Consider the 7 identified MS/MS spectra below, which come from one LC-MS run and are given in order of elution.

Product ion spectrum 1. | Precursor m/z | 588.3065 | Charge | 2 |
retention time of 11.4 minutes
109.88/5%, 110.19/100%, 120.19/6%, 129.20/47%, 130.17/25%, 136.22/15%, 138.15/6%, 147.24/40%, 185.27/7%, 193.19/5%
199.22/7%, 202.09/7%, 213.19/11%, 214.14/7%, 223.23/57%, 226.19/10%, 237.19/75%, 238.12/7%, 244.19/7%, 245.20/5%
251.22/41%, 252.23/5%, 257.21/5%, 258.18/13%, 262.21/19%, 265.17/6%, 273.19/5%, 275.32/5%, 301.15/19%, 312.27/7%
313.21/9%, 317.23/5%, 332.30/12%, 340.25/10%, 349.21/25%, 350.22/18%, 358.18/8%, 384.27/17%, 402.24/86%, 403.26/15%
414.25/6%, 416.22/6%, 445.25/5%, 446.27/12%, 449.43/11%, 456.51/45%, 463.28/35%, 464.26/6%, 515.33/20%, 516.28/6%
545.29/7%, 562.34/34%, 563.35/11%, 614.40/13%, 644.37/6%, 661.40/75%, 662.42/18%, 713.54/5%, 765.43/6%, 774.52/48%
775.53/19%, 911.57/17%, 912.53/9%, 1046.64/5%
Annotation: y1 +K at 147.24; y2 +D at 262.21; y3 +S at 349.21; y4 +N at 463.28; y5 +V at 562.34; y6 +V at 661.40; y7 +I at 774.52; y8 +H at 911.57; y8²⁺ at 456.51; b2 +TY at 265.17; b3 +H at 402.24; b4 +I at 515.33; b5 +V at 614.40; b6 +V at 713.54; b7²⁺ +N at 414.25; y1-H2O at 129.20; y2-H2O at 244.19; y3-NH3 at 332.30; y4-H2O at 445.25; y4-NH3 at 446.27; y5-NH3 at 545.29; y6-NH3 at 644.37; b3-H2O at 384.27; a2 at 237.19; imm(H) at 110.19; imm(Y) at 136.22; b3 M+1 at 403.26; y4 M+1 at 464.26; b4 M+1 at 516.28; y5 M+1 at 563.35; y6 M+1 at 662.42; y7 M+1 at 775.53; y8 M+1 at 912.53
ID: TYHIVVNSDK
ID confidence: 99%
Calculated mass: 1174.5982 Da; Share of listed intensity explained: 71%; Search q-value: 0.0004; Taxon: Apis mellifera; Precursor neutral mass: 1174.598 Da; Termini: one end was not made by the enzyme; Residues whose order the peaks leave open: T1-Y2

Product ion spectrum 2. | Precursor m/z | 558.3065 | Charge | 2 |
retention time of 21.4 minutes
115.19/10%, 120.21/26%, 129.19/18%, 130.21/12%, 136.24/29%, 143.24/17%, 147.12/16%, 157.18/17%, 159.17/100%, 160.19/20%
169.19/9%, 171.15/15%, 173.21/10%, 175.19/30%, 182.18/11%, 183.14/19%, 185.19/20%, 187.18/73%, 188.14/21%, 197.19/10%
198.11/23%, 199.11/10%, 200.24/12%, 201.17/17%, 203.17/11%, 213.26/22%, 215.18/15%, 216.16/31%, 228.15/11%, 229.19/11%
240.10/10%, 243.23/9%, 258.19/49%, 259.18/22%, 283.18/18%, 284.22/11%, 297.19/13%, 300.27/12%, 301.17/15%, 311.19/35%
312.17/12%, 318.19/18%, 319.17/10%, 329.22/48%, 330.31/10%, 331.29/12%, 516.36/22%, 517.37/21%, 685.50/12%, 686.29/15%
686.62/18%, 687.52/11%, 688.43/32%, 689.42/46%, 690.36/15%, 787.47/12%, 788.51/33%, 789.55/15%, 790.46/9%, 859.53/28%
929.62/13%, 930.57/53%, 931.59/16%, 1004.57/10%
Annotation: y1 +R at 175.19; y4 +ELV at 516.36; y6 +GD at 688.43; y7 +V at 787.47; y9 +AA at 929.62; b2 +SV at 187.18; b3 +A at 258.19; b4 +A at 329.22; y1-H2O at 157.18; b2-H2O at 169.19; b3-H2O at 240.10; b4-H2O at 311.19; a2 at 159.17; a4 at 301.17
ID: SVAAVGDELVR
ID confidence: 99%
Calculated mass: 1114.5982 Da; Share of listed intensity explained: 35%; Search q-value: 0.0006; Precursor neutral mass: 1114.598 Da; Termini: one end was not made by the enzyme; Residues whose order the peaks leave open: S1-V2, G6-D7, E8-V10

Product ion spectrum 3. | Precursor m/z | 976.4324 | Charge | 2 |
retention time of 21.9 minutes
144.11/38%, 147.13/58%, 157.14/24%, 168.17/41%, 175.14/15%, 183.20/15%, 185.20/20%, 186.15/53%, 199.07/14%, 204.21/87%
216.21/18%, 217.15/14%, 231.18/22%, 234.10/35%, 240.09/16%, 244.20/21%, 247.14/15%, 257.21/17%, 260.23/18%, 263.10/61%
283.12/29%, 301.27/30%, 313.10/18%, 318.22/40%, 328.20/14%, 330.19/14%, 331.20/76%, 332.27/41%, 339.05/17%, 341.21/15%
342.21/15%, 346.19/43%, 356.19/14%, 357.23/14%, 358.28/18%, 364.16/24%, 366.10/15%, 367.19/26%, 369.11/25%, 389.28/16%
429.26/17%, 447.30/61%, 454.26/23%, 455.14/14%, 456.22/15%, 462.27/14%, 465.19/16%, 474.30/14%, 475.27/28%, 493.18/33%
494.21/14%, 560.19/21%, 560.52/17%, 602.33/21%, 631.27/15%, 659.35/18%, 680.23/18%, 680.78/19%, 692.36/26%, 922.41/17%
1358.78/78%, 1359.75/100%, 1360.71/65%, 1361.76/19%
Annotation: y1 +R at 175.14; y4 +EAS at 462.27; y6 +TE at 692.36; y8 +DD at 922.41; y11²⁺ +PLE at 631.27; y12 +P at 1358.78; b2 +M[+15.9949]D at 263.10; b3 +T at 364.16; b4 +E at 493.18; b12 at 1359.75; y1-H2O at 157.14; y2-H2O at 244.20; b3-H2O at 346.19; b4-H2O at 475.27; a4 at 465.19; b4 M+1 at 494.21; b12 M+1 at 1360.71
ID: M[+15.9949]DTEVPPLEDDTEEASR picked at isotope +2
ID confidence: 90%
Calculated mass: 1948.8208 Da; Share of listed intensity explained: 33%; Precursor neutral mass: 1950.850 Da (M+2 peak); Residues whose order the peaks leave open: M1-D2, P7-E9, E14-S16

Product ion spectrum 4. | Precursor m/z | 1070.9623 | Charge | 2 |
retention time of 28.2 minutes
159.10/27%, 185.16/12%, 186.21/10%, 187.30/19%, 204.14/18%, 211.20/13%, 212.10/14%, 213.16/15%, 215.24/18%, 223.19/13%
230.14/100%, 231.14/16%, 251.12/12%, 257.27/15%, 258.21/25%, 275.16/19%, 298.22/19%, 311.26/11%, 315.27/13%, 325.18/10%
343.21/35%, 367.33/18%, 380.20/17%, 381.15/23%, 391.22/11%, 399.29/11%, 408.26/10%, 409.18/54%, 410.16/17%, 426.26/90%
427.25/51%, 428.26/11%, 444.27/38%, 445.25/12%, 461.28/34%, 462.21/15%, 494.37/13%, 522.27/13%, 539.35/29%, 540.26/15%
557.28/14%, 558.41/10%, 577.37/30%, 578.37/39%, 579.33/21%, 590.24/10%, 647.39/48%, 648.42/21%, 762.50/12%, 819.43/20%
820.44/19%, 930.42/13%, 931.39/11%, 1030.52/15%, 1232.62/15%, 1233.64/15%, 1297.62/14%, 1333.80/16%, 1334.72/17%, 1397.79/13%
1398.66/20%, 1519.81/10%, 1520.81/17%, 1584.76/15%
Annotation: y2 +QK at 275.16; y4 +GE at 461.28; y5 +E at 590.24; y6 +G at 647.39; y7 +D at 762.50; y8 +G at 819.43; b2 +DN at 230.14; b3 +L at 343.21; b4 +T at 444.27; b5 +L at 557.28; y2-H2O at 257.27; y2-NH3 at 258.21; y9-NH3 at 930.42; b2-H2O at 212.10; b2-NH3 at 213.16; b3-H2O at 325.18; b4-H2O at 426.26; b5-H2O at 539.35; a3 at 315.27; imm(W) at 159.10; b4 M+1 at 445.25; y6 M+1 at 648.42
ID: DNLTLWTSDM[+15.9949]QGDGEGEQK picked at isotope +1
ID confidence: 98%
Calculated mass: 2138.9062 Da; Share of listed intensity explained: 45%; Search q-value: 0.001; Taxon: Apis mellifera; Precursor neutral mass: 2139.910 Da (M+1 peak); Residues whose order the peaks leave open: D1-N2, W6-Q11, G16-E17, Q18-K19

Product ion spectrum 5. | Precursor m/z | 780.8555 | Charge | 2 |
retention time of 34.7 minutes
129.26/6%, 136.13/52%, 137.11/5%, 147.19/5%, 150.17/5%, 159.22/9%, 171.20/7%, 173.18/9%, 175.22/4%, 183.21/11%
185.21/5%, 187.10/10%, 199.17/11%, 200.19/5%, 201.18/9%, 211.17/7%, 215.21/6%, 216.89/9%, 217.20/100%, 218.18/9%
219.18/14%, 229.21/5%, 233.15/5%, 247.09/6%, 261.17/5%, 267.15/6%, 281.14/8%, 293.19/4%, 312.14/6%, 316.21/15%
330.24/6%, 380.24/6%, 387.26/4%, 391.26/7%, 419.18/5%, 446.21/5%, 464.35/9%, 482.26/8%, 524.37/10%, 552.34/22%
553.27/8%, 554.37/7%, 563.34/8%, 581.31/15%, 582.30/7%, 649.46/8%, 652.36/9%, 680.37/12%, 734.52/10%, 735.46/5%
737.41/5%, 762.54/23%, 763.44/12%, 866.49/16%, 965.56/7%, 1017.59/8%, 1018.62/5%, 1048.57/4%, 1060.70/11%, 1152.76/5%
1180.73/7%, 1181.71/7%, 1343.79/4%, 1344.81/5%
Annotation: y1 +M at 150.17; y2 +M at 281.14; b2 +EH at 267.15; b5 +GSA at 482.26; b6 +V at 581.31; b7 +V at 680.37; b8 +G at 737.41; b9 +E at 866.49; b10 +V at 965.56; b5-H2O at 464.35; b6-H2O at 563.34; b11-H2O at 1048.57; a7 at 652.36; b6 M+1 at 582.30
ID: EHGSAVVGEVTVDMM
ID confidence: 90%
Calculated mass: 1559.6960 Da; Share of listed intensity explained: 18%; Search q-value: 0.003; Taxon: Apis mellifera; Precursor neutral mass: 1559.696 Da; Termini: one end was not made by the enzyme; Residues whose order the peaks leave open: E1-H2, G3-A5, T11-D13

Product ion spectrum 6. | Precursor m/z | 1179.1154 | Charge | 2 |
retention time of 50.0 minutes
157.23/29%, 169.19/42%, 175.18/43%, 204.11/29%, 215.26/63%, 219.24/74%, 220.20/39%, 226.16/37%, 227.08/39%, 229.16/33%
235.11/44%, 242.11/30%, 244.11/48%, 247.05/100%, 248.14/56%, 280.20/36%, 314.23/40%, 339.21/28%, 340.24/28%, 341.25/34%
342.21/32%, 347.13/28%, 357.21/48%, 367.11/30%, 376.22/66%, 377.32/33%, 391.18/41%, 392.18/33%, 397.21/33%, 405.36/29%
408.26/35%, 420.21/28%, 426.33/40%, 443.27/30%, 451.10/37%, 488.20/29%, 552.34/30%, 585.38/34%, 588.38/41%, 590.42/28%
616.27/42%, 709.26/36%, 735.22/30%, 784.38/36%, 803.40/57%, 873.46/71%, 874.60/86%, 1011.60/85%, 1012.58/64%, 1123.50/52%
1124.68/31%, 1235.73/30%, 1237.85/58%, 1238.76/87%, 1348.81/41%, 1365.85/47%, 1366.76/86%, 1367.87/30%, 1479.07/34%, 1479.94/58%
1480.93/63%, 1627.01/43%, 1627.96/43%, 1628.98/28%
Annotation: y1 +R at 175.18; y5 at 616.27; y8 +AGE at 873.46; y10 +LH at 1123.50; y11 +N at 1237.85; y12 +Q at 1365.85; y13 +I at 1479.07; b2 +FV at 247.05; b3 +E at 376.22; y1-H2O at 157.23; b2-H2O at 229.16; a2 at 219.24; y10 M+1 at 1124.68
ID: FVELDQFIQNLHAGENTIIR
ID confidence: 90%
Calculated mass: 2356.2175 Da; Share of listed intensity explained: 24%; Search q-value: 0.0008; Taxon: Apis mellifera; Precursor neutral mass: 2356.216 Da; Termini: one end was not made by the enzyme; Residues whose order the peaks leave open: F1-V2, L4-F7, L11-H12, A13-E15, N16-I19

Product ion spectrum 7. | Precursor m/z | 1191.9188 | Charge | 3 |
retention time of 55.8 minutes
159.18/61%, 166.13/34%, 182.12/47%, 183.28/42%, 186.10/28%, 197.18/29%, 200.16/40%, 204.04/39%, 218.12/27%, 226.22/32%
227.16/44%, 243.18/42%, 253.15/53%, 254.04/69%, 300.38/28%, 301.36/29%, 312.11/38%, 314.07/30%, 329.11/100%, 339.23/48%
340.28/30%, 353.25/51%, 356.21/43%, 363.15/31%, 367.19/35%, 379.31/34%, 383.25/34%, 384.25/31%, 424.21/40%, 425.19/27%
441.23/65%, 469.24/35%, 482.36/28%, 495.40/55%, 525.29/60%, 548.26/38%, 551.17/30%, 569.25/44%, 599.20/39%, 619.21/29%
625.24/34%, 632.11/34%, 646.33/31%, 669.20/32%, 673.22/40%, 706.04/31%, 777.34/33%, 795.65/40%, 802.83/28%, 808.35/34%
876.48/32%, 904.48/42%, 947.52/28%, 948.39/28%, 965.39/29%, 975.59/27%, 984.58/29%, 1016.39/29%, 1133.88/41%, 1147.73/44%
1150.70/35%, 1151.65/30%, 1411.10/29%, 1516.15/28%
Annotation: y1 +Y at 182.12; y2 +F at 329.11; y4 +PV at 525.29; y6 +HD at 777.34; y7 +V at 876.48; y8 +A at 947.52; b2 +LL at 227.16; b5 +GNA at 469.24; b11 at 1150.70; b28-H2O²⁺ at 1516.15; imm(W) at 159.18; b11 M+1 at 1151.65
ID: LLGNAPEVENIWDYTPSSLELGEVAVHDPVFY
ID confidence: 90%
Calculated mass: 3572.7351 Da; Share of listed intensity explained: 22%; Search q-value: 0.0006; Taxon: Apis mellifera; Precursor neutral mass: 3572.735 Da; Termini: one end was not made by the enzyme; Residues whose order the peaks leave open: G3-A5, P6-I11, W12-V24, H27-D28, P29-V30

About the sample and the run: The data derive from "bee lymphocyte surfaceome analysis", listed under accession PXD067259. Taxon: Apis mellifera. The sample: material: hemocytes; extract: cell-surface tryptic shaving peptides. Digested with trypsin. Fragmentation: HCD; instrument: Orbitrap Exploris 240. Fragment m/z values are accurate only to about 0.5.